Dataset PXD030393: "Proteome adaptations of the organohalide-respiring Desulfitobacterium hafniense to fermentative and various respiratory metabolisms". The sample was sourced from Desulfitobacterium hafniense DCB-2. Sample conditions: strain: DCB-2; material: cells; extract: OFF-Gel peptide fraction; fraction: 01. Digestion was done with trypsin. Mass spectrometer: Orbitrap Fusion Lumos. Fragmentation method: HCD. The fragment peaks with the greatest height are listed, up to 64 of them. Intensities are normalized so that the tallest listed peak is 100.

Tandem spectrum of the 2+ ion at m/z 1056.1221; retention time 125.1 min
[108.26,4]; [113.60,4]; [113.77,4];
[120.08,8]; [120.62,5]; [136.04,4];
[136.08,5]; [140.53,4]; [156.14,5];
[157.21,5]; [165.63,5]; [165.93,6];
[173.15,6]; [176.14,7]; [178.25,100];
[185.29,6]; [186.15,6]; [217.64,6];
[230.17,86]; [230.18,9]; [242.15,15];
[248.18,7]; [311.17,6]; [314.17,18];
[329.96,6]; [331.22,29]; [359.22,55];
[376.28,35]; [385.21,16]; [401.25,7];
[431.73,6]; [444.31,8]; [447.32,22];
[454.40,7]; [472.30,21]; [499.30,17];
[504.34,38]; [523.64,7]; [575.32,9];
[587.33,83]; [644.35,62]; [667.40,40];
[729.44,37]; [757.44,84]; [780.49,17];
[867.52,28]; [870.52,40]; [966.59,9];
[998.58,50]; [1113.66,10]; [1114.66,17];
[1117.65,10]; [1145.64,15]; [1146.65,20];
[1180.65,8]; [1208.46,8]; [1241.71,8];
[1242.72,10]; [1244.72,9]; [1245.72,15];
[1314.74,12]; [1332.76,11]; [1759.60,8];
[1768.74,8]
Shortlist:
* (+229.16)-ELDGLIQFVSIYGAK(+229.16) (99%)
Mods: a TMT 6/10/11-plex tag on the N-terminus and a TMT 6/10/11-plex tag on K15; Theoretical neutral mass: 2110.2080 Da; Error: +10.3 ppm; Intensity explained: 69%; Cleavages seen: 14 of 14; From protein: Aspartate--tRNA(Asp/Asn) ligase (aspS, B8FQR6); Protein's organism: Desulfitobacterium hafniense
What each peak is:
376.28 → y(1)
447.32 → y(2)
504.34 → y(3)
667.40 → y(4)
780.49 → y(5)
867.52 → y(6)
966.59 → y(7)
1113.66 → y(8)
1241.71 → y(9)
359.22 → b(1)
472.30 → b(2)
587.33 → b(3)
644.35 → b(4)
757.44 → b(5)
870.52 → b(6)
998.58 → b(7)
1145.64 → b(8)
1244.72 → b(9)
331.22 → a(1)
444.31 → a(2)
729.44 → a(5)
1117.65 → a(8)
242.15 → internal IQ
120.08 → imm F
136.08 → imm Y
230.17 → intact tag
1146.65 → b(8) iso1
1242.72 → y(9) iso1